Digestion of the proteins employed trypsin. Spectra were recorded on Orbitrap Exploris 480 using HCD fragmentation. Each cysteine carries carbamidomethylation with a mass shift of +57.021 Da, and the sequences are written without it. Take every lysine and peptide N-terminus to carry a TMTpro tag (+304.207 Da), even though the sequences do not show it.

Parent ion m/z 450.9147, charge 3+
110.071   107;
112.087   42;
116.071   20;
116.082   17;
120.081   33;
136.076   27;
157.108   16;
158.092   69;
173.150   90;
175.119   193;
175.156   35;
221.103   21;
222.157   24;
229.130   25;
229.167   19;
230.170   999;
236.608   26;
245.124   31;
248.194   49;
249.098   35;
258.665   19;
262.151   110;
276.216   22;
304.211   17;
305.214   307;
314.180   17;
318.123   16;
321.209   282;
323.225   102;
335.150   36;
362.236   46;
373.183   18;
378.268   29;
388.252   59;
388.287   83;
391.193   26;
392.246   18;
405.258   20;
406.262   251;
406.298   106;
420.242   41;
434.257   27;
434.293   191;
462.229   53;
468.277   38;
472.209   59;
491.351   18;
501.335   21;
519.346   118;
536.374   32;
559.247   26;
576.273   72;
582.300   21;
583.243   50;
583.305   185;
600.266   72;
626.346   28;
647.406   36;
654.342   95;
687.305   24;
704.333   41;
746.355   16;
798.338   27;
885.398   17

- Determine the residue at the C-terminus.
  That is arginine (R).

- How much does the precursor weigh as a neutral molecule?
  Neutral mass: 1349.722 Da; formula: (m/z − 1.00728) × 3.

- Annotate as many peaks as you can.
  m/z 305.21: intact tag
m/z 406.26: b1
m/z 175.12: y1
m/z 519.35: b2
m/z 262.15: y2
m/z 576.27: y5
m/z 158.09: y1-17
m/z 462.23: y4
m/z 112.09: R-17 immonium
m/z 704.33: y6
m/z 647.41: b3
m/z 245.12: y2-17
m/z 378.27: a1
m/z 391.19: y3
m/z 559.25: y5-17
m/z 687.31: y6-17
m/z 501.34: b2-18
m/z 491.35: a2
m/z 373.18: y3-18
m/z 157.11: y1-18

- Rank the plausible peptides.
  - TLQQNAESR (confidence 99%)
Apparently also in the isolation window: YDAVQHCR (3+), giving y2 335.15, y3 472.21, b2 583.31, y4 600.27, b3 654.34, y7 885.40